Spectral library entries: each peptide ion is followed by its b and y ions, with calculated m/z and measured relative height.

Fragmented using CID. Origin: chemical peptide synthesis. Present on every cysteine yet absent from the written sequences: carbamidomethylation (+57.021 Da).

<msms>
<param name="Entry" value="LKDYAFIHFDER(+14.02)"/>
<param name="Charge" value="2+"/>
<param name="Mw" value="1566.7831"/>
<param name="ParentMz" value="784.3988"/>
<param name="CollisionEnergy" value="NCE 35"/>
<mz>242.186 318.177 357.213 415.711 426.237 433.204 489.246 520.277 568.300 580.273 591.314 606.296 625.814 663.809 690.335 717.331 727.857 738.382 830.416 851.466 977.484 988.525 1048.521 1135.594 1211.584 1250.620 1326.611 1379.663</mz>
<rel_int>3 52 9 2 3 7 2 17 2 21 15 18 7 37 3 70 15 33 37 44 47 26 30 7 23 100 15 15</rel_int>
<ion>"b2" "y2" "b3" "y6++" "b7++" "y3" "y7++" "b4" "b9++" "y4" "b5" "y9++" "b10++" "y10++" "b11++" "y5" "y11++" "b6" "y6" "b7" "y7" "b8" "y8" "b9" "y9" "b10" "y10" "b11"</ion>
</msms>

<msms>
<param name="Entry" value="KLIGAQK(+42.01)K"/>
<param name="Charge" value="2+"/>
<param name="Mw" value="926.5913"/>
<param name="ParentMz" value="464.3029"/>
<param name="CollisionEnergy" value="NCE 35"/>
<mz>147.113 242.186 317.218 343.713 355.270 391.250 400.255 412.292 445.277 483.329 516.314 573.336 611.388 686.420 781.493 799.504</mz>
<rel_int>9 14 10 3 18 4 4 6 10 7 8 68 6 100 21 79</rel_int>
<ion>"y1" "b2" "y2" "y6++" "b3" "b7++" "y7++" "b4" "y3" "b5" "y4" "y5" "b6" "y6" "b7" "y7"</ion>
</msms>

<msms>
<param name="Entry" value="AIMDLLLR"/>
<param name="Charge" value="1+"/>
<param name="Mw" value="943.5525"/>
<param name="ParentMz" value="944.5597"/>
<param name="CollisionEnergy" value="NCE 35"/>
<mz>401.287 431.196 514.371 544.280 629.398 657.364 760.439 770.448 873.523</mz>
<rel_int>4 9 100 18 6 14 3 4 1</rel_int>
<ion>"y3" "b4" "y4" "b5" "y5" "b6" "y6" "b7" "y7"</ion>
</msms>

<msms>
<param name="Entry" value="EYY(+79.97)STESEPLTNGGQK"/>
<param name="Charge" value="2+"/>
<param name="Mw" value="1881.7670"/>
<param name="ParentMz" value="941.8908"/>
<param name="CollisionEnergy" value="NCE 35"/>
<mz>332.193 389.214 503.257 536.143 580.283 604.305 623.175 630.807 674.323 717.389 724.223 795.838 814.442 853.265 877.369 1030.516 1069.340 1159.559 1166.393 1260.607 1279.477 1347.639 1380.524 1494.567 1590.668 1736.669</mz>
<rel_int>2 9 6 5 2 14 4 2 3 3 6 7 100 8 29 27 20 9 2 8 7 13 5 2 1 2</rel_int>
<ion>"y3" "y4" "y5" "b3" "y11++" "y6" "b4" "y12++" "y13++" "y7" "b5" "y14++" "y8" "b6" "y15++" "y10" "b8" "y11" "b9" "y12" "b10" "y13" "b11" "b12" "y14" "b15"</ion>
</msms>

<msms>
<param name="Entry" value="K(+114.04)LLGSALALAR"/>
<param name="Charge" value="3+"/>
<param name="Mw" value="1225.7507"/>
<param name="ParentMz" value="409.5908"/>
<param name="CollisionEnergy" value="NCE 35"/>
<mz>175.119 180.124 215.642 235.160 246.156 272.184 307.187 307.703 342.706 351.219 356.229 359.240 379.730 399.248 430.277 434.766 436.272 469.313 491.308 492.814 526.335 526.827 543.361 613.367 614.398 684.404 797.488 868.525</mz>
<rel_int>5 1 13 1 30 27 1 5 13 2 6 73 3 100 100 57 3 4 36 4 2 12 15 3 3 30 8 3</rel_int>
<ion>"y1" "y3++" "y4++" "b3++" "y2" "y5++" "b5++" "y6++" "b6++" "y7++" "b2" "y3" "y8++" "b7++" "y4" "b8++" "y9++" "b3" "b9++" "y10++" "b4" "b10++" "y5" "b5" "y6" "b6" "b7" "b8"</ion>
</msms>

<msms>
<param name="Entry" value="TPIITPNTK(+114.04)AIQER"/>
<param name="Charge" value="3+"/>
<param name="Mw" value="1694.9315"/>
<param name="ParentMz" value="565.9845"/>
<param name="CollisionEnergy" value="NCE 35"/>
<mz>175.119 199.108 304.162 308.674 312.192 425.276 429.743 432.220 480.267 526.324 537.289 545.304 585.815 616.341 623.376 632.867 636.339 692.881 696.896 737.419 749.423 761.417 797.949 838.467 858.479 959.527 1170.623</mz>
<rel_int>3 11 11 3 18 23 15 38 30 42 10 52 46 79 5 4 100 60 6 13 43 5 9 7 5 1 2</rel_int>
<ion>"y1" "b2" "y2" "y5++" "b3" "b4" "y6++" "y3" "y7++" "b5" "y8++" "y4" "y9++" "y5" "b6" "b11++" "y10++" "y11++" "b12++" "b7" "y12++" "b13++" "y13++" "b8" "y6" "y7" "y9"</ion>
</msms>